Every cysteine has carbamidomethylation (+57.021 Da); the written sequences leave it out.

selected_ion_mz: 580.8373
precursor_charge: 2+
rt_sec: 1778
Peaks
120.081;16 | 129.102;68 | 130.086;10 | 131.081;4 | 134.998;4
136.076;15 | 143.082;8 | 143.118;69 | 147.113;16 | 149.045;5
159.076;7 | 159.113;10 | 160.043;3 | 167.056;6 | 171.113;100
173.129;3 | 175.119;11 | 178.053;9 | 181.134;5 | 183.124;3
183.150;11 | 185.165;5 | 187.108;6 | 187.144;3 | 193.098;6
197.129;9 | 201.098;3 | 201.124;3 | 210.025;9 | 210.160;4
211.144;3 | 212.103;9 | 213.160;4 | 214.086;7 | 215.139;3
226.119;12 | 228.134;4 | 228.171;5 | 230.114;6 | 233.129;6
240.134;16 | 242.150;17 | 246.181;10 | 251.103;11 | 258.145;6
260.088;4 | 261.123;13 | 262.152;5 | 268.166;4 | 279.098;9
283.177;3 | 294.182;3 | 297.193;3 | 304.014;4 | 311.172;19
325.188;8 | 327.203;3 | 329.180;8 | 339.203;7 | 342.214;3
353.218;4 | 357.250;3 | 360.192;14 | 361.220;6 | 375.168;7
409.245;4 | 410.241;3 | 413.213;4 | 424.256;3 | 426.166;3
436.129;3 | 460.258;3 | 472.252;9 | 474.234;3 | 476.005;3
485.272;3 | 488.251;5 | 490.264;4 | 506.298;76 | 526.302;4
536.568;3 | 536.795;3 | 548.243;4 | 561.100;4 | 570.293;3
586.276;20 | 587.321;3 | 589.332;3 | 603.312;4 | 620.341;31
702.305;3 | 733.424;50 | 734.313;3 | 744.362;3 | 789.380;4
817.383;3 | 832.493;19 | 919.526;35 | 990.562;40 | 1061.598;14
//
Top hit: VAASVLNPYVK
Posterior probability: 0.99
Other candidates: none close
Mods: none
Molecular formula: C54H89N13O15
Calculated mass: 1159.6601 Da
Protein: ATP synthase peripheral stalk subunit OSCP, mitochondrial (ATP5PO, P48047)
Protein positions: 74-84
Organism: Homo sapiens
Order taken from the database: none
Peaks accounted for:
129.102,y1-H2O
130.086,y1-NH3
131.081,AS-CO internal
136.076,imm Y
143.082,AA internal
143.118,a2
147.113,y1
159.076,AS internal
159.113,SV-CO internal
171.113,b2
185.165,VL-CO internal
187.108,SV internal
212.103,NP internal
213.160,VL internal
228.134,LN internal
228.171,y2-H2O
230.114,AAS internal
233.129,PY-CO internal
240.134,ASV-H2O internal
242.150,b3
246.181,y2
258.145,ASV internal
261.123,PY internal
311.172,b4-H2O
325.188,LNP internal
327.203,VLN internal
329.180,b4
360.192,PYV internal
375.168,NPY internal
409.245,y3
410.241,b5-H2O
424.256,VLNP internal
474.234,NPYV internal
488.251,LNPY internal
506.298,y4
603.312,y5-NH3
620.341,y5
733.424,y6
832.493,y7
919.526,y8
990.562,y9
1061.598,y10

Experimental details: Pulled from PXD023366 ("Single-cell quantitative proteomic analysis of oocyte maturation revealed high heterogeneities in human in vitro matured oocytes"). The sample was prepared from Homo sapiens. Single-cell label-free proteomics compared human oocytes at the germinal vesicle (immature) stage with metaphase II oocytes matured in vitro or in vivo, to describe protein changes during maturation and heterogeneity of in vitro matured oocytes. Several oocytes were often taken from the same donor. Conditions of this sample: material: oocyte (single cell); time: metaphase II; treatment: in vitro maturation. Enzyme used for proteolysis: trypsin. The peptide ions were fragmented by HCD; the mass spectrometer was Q Exactive HF.